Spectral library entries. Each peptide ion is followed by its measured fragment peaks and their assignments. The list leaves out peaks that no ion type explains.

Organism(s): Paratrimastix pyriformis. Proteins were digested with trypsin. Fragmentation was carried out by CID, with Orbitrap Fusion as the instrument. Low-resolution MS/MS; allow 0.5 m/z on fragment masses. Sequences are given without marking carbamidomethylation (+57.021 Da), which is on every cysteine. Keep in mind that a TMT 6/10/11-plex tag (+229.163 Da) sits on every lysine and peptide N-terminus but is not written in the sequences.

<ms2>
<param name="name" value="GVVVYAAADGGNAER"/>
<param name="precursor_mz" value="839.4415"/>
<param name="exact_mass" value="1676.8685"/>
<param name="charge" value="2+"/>
<mz>287.34 358.33 386.30 457.35 485.25 556.34 584.32 585.14 603.21 604.21 718.22 747.37 789.29 790.74 818.42 830.25 860.28 889.54 931.40 960.60 1075.75 1077.37 1094.49 1095.46 1193.62 1292.73 1503.85</mz>
<relInt>7 12 17 7 30 5 36 5 100 11 5 23 10 4 28 13 14 22 22 11 83 3 36 5 25 21 12</relInt>
<ion>"b1" "a2" "b2" "a3" "b3" "a4" "b4" "b4 M+1" "y6" "y6 M+1" "y7" "b5" "y8" "a6" "b6" "precursor-18^2" "y9" "b7" "y10" "b8" "b9" "y11-17" "y11" "y11 M+1" "y12" "y13" "b14"</ion>
</ms2>
Chance of being right: 0.99

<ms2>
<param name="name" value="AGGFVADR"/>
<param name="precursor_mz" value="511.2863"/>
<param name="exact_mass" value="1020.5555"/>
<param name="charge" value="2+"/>
<mz>158.05 175.15 273.23 301.22 344.14 358.29 415.23 502.50 562.28 633.33 661.41 664.35 721.36 732.40 847.41</mz>
<relInt>6 38 8 6 9 2 3 26 16 4 27 3 15 17 100</relInt>
<ion>"y1-17" "y1" "a1" "b1" "y3-17" "b2" "b3" "precursor-18^2" "b4" "a5" "b5" "y6" "y7" "b6" "b7"</ion>
</ms2>
Chance of being right: 0.99